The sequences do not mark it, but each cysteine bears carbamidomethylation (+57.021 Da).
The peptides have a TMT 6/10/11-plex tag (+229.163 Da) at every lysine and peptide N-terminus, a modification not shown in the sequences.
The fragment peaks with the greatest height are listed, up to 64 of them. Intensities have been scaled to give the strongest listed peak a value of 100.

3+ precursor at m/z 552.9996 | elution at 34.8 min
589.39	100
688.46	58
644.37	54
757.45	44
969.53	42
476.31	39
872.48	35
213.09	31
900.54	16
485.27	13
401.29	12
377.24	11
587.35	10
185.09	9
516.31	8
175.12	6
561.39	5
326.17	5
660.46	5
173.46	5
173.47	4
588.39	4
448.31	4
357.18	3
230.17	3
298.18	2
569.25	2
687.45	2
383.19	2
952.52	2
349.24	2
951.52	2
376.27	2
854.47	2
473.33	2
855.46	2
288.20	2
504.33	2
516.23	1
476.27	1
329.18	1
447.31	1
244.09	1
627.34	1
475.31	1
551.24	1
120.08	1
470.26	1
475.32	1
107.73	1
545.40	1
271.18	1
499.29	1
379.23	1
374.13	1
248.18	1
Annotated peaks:
- 589.39: b3
- 688.46: b4
- 644.37: y6
- 757.45: y7
- 969.53: y9
- 476.31: b2
- 872.48: y8
- 213.09: internal PD
- 900.54: b6
- 485.27: y9++
- 401.29: y3
- 377.24: b1
- 587.35: y5
- 185.09: internal PD-CO
- 516.31: y4
- 175.12: y1
- 561.39: a3
- 326.17: internal PDL
- 660.46: a4
- 448.31: a2
- 357.18: internal DLGA
- 230.17: whole tag
- 569.25: internal PDLGAD
- 383.19: internal PDLG
- 952.52: y9-H2O M+1
- 349.24: a1
- 951.52: y9-H2O
- 854.47: y8-H2O
- 855.46: y8-NH3
- 288.20: y2
- 476.27: y9-H2O++
- 244.09: internal GAD
- 627.34: y6-NH3
- 120.08: imm F
- 271.18: y2-NH3
- 499.29: y4-NH3
- 379.23: y7++
Rank 1: FVLVPDLGADLIR (near certain, 99%)
PTMs: only the fixed ones
Calculated monoisotopic mass: 1655.9813 Da
Intensity explained: 94%
Cleavages seen: 12 of 12
Stretches of unproven order: none

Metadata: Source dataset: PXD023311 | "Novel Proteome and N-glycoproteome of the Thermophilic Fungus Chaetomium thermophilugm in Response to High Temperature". In terms of species, the sample is from Thermochaetoides thermophila. The sample: strain: CGMCC 3.17990; material: mycelium; medium: CCM medium; time: 3 days growth; temperature: 30, 50 and 55 °C mixed in one TMT set; fraction: 16. The digesting enzyme was trypsin. Data were collected with HCD fragmentation on Q Exactive Plus.